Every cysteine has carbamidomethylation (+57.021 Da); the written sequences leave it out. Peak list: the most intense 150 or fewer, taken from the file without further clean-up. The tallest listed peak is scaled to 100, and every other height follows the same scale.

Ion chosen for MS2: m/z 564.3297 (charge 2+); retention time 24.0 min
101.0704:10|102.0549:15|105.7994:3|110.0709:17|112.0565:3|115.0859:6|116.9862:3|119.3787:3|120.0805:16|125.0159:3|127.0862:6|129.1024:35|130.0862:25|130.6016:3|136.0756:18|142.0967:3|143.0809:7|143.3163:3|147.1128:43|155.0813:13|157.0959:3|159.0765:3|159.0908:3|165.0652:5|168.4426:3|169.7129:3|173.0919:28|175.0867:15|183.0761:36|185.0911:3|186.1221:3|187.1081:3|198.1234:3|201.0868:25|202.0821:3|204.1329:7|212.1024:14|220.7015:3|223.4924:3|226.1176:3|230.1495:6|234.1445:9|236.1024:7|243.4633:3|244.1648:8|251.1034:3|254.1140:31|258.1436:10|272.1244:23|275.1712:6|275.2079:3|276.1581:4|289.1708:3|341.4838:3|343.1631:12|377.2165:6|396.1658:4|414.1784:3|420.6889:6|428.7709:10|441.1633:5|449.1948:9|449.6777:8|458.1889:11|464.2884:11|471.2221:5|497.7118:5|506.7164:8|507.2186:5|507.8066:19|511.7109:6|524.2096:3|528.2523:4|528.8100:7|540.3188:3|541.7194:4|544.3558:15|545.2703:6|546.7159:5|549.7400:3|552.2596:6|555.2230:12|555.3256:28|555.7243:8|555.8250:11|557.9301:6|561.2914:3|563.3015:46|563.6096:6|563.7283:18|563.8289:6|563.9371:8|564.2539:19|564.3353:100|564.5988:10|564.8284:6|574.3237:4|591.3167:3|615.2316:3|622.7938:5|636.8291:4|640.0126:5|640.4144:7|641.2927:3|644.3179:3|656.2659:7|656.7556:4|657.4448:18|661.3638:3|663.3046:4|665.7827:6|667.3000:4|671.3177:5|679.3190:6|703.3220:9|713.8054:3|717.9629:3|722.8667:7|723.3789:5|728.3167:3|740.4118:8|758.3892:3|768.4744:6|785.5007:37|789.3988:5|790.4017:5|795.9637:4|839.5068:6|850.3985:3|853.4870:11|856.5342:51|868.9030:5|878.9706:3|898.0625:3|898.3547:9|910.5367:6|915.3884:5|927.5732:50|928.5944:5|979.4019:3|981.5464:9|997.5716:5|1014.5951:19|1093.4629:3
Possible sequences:
* [Acetyl]-ASAAQLRIQK	0.99
Modified residues: acetylation on the N-terminus | Backbone bonds with an ion: 9 of 9 | Protein's organism: Homo sapiens | Observed mass: 1126.645 Da | Order not fixed by the main ion series: none
Fragment annotation:
101.0704  immonium Q
115.0859  internal-AA-CO
129.1024  y1-H2O+
130.0862  y1-NH3+
143.0809  internal-AA
147.1128  y1+
159.0765  internal-SA
173.0919  a2+
183.0761  b2-H2O+
201.0868  b2+
254.1140  b3-H2O+
258.1436  y2-NH3+
272.1244  b3+
275.1712  y2+
343.1631  b4+
428.7709  y7++
464.2884  y8++
471.2221  b5+
507.8066  y9++
544.3558  y4+
555.3256  precursor-H2O++
555.8250  precursor-H2O++ isotope
640.4144  y5-NH3+
657.4448  y5+
723.3789  b7-NH3+
740.4118  b7+
768.4744  y6-NH3+
785.5007  y6+
839.5068  y7-NH3+
853.4870  b8+
856.5342  y7+
910.5367  y8-NH3+
927.5732  y8+
981.5464  b9+
997.5716  y9-NH3+
1014.5951  y9+

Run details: Sample from Homo sapiens. Proteolytic enzyme: trypsin. Fragmentation technique: HCD.